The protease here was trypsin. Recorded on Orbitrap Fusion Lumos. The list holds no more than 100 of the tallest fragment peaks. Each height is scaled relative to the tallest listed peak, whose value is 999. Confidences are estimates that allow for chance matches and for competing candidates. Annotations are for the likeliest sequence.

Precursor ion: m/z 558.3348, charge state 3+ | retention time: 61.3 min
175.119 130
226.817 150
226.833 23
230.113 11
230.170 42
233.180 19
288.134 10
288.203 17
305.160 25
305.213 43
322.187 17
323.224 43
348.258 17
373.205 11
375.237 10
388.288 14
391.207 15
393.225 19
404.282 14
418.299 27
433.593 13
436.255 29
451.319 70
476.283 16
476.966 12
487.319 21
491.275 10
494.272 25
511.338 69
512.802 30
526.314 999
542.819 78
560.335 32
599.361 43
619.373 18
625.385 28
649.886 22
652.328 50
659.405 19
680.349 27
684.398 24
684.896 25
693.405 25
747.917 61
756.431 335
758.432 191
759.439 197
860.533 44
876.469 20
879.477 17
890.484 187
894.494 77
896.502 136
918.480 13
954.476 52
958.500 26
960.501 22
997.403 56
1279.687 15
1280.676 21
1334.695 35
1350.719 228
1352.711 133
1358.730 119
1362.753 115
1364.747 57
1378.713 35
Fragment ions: y1 at 175.12; y2 at 288.20; y3 at 375.24; y4 at 476.28; y6++ at 511.34; y8++ at 619.37; b1 at 436.26; b3 at 652.33; b4++ at 542.82; b5++ at 599.36; b6++ at 649.89; b7++ at 693.41; y7-NH3++ at 560.34; b7-H2O++ at 684.40; whole tag at 305.21; b7-H2O++ isotope at 684.90
Peptide matches:
- [TMTpro]-MTDK[TMTpro]LTSLR | 0.90
Elemental formula: C60[13C]14H131N15[15N]4O21S; Calculated mass: 1671.9839 Da; Precursor error: -0.8 ppm; Bond coverage: 7 of 8; Measured neutral mass: 1671.983 Da; Order not fixed by the main ion series: T2-D3